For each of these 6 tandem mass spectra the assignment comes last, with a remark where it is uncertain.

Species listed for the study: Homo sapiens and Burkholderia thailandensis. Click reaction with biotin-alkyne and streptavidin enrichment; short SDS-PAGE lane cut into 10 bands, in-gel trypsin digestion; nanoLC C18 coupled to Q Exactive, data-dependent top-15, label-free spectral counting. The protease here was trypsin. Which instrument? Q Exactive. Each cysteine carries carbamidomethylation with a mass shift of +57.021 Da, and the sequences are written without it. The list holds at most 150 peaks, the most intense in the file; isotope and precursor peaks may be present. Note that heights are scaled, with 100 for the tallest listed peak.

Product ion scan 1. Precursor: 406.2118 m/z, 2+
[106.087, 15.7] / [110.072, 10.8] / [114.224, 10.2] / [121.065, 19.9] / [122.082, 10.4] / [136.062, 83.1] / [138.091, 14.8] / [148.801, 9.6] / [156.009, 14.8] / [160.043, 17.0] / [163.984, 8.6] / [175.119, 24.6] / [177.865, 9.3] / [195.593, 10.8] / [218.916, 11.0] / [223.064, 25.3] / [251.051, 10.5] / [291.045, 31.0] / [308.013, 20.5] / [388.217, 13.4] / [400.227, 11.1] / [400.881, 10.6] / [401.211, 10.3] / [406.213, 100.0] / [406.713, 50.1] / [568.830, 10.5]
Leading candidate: unknown
Precursor neutral mass: 810.409 Da

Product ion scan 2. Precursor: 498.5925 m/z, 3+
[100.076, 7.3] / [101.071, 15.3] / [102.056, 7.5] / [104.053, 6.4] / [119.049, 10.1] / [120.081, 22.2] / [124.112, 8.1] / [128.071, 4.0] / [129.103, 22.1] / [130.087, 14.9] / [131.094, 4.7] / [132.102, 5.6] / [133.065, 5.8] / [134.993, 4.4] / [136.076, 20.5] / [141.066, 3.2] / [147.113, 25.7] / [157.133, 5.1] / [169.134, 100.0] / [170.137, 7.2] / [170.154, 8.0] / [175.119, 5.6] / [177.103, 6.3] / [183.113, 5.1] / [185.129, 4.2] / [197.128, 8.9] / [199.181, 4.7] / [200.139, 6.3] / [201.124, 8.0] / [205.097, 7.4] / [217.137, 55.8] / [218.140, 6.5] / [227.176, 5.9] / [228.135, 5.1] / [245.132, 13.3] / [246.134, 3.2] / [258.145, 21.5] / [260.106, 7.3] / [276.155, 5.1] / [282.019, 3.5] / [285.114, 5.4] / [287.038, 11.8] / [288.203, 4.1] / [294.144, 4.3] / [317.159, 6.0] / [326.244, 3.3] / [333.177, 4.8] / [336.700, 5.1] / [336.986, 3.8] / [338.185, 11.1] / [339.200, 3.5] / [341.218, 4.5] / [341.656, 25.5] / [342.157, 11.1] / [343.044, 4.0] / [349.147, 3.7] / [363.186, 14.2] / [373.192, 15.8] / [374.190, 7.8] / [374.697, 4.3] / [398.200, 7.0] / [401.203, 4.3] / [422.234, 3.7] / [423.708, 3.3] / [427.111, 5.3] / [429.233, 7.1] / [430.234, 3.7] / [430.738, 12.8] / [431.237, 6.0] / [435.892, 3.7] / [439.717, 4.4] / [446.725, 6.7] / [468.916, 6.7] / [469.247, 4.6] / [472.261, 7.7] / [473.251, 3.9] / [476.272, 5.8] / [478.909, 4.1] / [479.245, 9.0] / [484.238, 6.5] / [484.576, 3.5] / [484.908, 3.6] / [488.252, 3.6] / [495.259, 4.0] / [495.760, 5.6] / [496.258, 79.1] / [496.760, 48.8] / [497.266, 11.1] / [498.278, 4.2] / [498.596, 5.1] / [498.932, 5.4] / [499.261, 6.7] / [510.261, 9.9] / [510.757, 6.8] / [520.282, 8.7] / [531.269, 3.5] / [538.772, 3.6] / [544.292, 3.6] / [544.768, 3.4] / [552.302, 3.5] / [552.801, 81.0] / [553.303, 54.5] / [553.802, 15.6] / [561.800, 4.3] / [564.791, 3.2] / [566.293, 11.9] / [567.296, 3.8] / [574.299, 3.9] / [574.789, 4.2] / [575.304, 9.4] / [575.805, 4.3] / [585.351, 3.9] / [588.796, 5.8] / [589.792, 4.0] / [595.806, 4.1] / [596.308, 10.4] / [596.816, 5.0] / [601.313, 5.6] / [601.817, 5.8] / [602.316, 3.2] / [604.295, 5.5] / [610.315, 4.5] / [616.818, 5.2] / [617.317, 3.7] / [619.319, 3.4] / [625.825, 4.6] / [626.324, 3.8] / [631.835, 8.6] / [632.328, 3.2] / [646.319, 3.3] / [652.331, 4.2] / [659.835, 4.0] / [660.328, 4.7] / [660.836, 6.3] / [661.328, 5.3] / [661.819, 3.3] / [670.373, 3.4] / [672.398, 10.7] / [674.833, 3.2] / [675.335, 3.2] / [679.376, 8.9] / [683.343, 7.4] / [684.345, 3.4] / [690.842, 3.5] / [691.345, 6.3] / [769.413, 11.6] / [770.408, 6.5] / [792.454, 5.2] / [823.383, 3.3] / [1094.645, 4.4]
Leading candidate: no confident match
Precursor neutral mass: 1492.756 Da

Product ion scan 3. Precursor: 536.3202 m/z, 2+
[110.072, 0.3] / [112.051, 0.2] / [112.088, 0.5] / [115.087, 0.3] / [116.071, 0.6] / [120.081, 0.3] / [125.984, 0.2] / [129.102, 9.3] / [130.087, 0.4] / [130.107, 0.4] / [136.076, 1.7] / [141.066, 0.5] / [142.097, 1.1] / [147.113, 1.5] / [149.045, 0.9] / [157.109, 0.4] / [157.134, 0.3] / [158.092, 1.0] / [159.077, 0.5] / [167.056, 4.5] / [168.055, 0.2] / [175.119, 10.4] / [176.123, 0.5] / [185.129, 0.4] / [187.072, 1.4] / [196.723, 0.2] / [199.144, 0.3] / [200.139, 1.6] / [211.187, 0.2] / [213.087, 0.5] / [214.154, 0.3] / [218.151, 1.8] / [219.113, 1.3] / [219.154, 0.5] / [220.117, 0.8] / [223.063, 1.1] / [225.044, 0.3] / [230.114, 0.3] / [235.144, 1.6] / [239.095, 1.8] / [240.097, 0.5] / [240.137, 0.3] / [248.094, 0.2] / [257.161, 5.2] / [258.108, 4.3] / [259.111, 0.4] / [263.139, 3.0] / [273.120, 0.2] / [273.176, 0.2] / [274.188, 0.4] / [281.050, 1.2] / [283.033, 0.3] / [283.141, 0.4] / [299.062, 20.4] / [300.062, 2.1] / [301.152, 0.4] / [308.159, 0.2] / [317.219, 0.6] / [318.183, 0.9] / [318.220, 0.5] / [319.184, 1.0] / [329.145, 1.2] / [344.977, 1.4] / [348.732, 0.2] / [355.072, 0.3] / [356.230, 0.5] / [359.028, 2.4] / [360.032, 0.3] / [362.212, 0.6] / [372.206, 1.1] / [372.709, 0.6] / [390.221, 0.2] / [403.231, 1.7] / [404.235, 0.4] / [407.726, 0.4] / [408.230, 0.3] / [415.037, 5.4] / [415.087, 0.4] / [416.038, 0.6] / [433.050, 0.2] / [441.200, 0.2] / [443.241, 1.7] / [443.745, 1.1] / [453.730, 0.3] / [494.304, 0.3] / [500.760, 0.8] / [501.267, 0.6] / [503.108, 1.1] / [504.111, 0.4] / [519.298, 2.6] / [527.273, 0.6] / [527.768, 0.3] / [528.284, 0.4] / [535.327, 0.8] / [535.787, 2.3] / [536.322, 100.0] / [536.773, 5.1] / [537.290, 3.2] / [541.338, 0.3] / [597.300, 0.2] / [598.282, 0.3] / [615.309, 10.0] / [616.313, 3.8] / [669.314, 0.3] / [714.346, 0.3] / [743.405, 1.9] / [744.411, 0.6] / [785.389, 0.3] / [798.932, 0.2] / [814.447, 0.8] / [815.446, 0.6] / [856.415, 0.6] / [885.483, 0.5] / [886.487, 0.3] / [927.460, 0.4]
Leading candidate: not identified
Precursor neutral mass: 1070.626 Da

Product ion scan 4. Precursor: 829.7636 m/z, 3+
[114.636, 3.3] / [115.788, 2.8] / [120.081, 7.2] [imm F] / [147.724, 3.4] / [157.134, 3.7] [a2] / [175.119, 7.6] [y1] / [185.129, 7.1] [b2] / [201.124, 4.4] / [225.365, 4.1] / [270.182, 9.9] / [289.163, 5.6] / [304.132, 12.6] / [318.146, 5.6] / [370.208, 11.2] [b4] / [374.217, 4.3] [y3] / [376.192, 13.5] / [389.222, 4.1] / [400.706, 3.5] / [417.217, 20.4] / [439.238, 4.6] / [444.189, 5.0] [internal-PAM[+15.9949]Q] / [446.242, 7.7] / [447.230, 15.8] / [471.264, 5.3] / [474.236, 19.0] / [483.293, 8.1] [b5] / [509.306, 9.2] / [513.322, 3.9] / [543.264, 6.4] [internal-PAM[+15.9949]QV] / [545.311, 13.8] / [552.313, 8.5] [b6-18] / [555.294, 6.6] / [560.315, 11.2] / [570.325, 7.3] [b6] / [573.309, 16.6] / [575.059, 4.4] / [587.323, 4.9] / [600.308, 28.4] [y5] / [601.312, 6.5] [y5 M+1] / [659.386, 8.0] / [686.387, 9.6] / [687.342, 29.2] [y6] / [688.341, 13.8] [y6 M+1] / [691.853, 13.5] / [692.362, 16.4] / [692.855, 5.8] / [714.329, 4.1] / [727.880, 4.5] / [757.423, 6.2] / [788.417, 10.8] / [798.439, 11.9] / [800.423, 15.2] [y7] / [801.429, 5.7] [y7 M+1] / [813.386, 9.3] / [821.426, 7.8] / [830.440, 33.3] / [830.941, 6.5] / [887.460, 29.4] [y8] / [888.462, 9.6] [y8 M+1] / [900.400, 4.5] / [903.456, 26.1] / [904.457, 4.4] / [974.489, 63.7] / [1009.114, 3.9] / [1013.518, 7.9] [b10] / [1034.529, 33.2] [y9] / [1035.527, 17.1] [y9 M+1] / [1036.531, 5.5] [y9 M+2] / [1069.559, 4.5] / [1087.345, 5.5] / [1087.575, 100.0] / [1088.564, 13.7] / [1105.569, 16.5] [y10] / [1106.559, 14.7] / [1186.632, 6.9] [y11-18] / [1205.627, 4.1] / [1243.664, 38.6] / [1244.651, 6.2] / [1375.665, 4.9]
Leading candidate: LAGQLSPAM[+15.9949]QVGNVAFSLSPEAQR (confidence 99%)
PTMs: oxidation on M9
Bonds covered: 13 of 23
Source protein: DUF541 domain-containing protein (C7S16_2573, A0AAW9CZE8)
Precursor neutral mass: 2486.269 Da

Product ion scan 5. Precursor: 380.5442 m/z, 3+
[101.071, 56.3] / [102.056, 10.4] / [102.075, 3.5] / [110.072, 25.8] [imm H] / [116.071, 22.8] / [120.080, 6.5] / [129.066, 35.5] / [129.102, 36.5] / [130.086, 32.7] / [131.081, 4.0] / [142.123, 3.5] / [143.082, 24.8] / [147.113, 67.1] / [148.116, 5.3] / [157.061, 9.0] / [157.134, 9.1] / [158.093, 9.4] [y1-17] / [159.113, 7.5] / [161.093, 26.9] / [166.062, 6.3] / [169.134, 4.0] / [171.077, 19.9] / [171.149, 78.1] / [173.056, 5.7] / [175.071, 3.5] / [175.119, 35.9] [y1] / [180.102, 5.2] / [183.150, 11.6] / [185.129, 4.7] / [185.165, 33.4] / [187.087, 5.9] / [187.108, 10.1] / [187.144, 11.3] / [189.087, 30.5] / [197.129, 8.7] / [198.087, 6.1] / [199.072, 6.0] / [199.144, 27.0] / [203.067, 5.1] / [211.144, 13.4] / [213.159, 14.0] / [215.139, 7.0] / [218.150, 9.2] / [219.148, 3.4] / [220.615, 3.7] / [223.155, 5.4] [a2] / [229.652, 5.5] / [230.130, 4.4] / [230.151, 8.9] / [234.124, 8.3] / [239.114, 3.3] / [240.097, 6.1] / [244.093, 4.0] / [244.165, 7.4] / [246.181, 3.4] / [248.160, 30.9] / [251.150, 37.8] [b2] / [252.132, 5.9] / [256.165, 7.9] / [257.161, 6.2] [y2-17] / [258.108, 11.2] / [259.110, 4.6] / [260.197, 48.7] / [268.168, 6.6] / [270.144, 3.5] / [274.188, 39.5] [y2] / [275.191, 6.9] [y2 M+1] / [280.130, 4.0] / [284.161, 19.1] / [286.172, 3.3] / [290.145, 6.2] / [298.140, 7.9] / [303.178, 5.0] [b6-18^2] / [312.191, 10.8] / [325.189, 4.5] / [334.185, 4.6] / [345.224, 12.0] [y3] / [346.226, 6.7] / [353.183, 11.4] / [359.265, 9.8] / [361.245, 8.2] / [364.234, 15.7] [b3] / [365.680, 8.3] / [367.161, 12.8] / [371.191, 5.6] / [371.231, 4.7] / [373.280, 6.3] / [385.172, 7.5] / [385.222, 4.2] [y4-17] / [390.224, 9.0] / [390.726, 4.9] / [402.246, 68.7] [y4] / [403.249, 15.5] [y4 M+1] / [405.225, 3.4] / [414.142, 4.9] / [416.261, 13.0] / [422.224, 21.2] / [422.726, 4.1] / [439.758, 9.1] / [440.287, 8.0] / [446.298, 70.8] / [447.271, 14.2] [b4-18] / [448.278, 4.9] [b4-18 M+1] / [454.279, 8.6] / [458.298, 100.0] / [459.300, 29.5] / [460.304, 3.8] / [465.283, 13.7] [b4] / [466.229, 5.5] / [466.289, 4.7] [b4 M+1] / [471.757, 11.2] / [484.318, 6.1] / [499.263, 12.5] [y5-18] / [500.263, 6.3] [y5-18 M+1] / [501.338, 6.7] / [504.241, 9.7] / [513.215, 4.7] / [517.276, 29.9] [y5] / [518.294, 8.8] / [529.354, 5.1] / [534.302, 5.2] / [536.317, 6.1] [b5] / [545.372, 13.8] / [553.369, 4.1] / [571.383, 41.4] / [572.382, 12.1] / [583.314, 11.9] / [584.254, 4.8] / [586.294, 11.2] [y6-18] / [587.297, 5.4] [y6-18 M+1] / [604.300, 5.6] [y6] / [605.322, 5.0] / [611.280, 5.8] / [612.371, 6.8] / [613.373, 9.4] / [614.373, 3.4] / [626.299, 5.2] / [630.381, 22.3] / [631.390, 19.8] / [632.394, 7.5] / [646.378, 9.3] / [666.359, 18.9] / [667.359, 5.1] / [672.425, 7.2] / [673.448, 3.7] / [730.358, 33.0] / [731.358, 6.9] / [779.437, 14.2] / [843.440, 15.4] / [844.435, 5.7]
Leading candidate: LHLTASDGAVR (confidence 99%)
PTMs: none
Bonds covered: 9 of 10
Source protein: Periplasmic chaperone PpiD (C7S16_1043, A0AAW9CT70)
Precursor neutral mass: 1138.611 Da

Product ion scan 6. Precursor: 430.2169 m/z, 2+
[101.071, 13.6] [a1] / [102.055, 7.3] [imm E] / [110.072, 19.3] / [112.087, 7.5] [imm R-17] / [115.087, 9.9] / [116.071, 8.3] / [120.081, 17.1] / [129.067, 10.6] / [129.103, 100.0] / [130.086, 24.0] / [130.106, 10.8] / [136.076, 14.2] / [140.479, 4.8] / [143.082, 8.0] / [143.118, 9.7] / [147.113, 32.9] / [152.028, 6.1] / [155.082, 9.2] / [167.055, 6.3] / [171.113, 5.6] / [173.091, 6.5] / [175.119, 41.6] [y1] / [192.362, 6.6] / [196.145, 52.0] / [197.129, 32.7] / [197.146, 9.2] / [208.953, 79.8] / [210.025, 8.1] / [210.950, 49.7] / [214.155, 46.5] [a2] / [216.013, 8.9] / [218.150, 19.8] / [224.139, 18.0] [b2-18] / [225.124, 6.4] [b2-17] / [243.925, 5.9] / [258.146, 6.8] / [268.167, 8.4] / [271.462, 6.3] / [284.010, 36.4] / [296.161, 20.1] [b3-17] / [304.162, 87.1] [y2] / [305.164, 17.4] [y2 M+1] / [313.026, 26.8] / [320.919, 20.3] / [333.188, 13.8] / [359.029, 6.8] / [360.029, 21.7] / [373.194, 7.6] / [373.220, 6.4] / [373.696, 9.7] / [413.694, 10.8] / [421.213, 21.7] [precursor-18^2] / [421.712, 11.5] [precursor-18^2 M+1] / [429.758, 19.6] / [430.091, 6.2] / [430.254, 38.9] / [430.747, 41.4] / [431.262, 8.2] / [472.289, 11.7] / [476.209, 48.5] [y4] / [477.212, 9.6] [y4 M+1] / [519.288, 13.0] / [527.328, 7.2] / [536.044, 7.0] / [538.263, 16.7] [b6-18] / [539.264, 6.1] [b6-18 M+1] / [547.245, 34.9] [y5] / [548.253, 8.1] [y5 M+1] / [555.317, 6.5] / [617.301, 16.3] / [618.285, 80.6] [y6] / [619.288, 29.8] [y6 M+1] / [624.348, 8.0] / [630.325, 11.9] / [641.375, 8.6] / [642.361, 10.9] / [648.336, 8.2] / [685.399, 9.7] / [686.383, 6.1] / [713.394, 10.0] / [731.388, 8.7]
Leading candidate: QIAAGDER (confidence 90%)
PTMs: none
Bonds covered: 5 of 7
Source protein: Phospho-2-dehydro-3-deoxyheptonate aldolase (C7S16_2036, A0AAW9CXF5)
Precursor neutral mass: 858.419 Da